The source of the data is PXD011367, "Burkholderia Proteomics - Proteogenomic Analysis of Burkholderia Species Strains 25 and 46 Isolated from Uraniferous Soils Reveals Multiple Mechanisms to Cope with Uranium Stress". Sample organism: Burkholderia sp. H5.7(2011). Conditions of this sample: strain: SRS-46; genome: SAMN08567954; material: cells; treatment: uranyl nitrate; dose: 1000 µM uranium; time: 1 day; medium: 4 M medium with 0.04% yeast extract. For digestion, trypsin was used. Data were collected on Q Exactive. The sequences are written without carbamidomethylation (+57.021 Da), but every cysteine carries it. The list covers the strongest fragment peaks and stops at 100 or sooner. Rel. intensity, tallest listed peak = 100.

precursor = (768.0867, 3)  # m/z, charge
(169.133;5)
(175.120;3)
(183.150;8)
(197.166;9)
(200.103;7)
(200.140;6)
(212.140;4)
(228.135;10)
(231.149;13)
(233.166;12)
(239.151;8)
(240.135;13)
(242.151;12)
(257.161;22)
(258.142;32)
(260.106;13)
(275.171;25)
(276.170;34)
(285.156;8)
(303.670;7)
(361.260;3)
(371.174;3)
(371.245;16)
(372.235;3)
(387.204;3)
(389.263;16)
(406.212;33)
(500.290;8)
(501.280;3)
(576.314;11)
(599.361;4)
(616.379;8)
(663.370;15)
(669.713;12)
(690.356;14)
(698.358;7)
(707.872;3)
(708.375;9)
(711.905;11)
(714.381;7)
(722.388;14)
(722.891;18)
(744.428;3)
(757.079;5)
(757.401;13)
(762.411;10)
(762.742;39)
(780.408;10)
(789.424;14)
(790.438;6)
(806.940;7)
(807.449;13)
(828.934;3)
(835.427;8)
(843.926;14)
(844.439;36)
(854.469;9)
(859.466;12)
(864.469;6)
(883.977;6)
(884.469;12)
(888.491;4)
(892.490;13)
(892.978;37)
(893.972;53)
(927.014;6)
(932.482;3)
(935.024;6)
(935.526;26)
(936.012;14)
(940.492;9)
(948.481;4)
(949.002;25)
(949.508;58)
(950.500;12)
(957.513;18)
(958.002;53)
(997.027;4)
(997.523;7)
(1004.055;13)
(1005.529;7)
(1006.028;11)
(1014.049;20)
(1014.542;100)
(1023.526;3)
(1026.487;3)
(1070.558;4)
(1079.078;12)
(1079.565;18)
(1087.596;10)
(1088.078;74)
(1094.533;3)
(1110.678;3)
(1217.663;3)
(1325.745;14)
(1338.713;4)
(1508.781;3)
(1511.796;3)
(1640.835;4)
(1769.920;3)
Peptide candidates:
* KFIQVQDQVGRDVVNGLMQK - 99%
Modifications: none | Explained intensity: 43% | Residues whose order the peaks leave open: K1-F2, Q4-V5, Q8-D12, Q19-K20
Peak annotations: 275.17 y2, 406.21 y3, 576.31 y5, 690.36 y6, 789.42 y7, 888.49 y8, 722.39 y13^2, 843.93 y15^2, 957.51 y17^2, 1014.05 y18^2, 276.17 b2, 616.38 b5, 744.43 b6, 859.47 b7, 707.87 b12^2, 757.40 b13^2, 806.94 b14^2, 892.49 b16^2, 949.00 b17^2, 1014.54 b18^2, 257.16 y2-H2O, 258.14 y2-NH3, 501.28 y4-H2O, 835.43 y15-NH3^2, 884.47 y16-H2O^2, 948.48 y17-H2O^2, 1079.08 y19-NH3^2, 371.25 b3-H2O, 372.24 b3-NH3, 500.29 b4-NH3, 599.36 b5-NH3, 883.98 b16-NH3^2, 940.49 b17-NH3^2, 1005.53 b18-H2O^2, 1006.03 b18-NH3^2, 361.26 a3, 762.41 precursor-NH3^3, 285.16 int(QVG), 722.89 y13^2 iso1